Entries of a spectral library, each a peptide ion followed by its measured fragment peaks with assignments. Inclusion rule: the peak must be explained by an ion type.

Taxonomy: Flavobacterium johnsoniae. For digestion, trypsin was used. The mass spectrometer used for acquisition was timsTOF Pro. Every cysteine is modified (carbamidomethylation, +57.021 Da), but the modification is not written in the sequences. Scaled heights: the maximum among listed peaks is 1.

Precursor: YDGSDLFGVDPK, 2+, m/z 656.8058
pk 244.164 0.596 y2
pk 251.101 0.765 a2
pk 279.094 0.350 b2
pk 359.194 0.481 y3
pk 373.170 0.177 int GSDL
pk 515.277 0.374 y5
pk 520.169 0.433 b5-H2O
pk 651.258 0.340 b6
pk 662.358 0.551 y6
pk 855.353 0.278 b8
pk 890.467 0.952 y8
pk 960.481 0.241 y9-NH3
pk 977.501 0.340 y9
pk 1034.512 0.824 y10
pk 1035.518 1.000 y10 M+1
pk 1069.441 0.353 b10
Confidence in the match: almost certain, 99%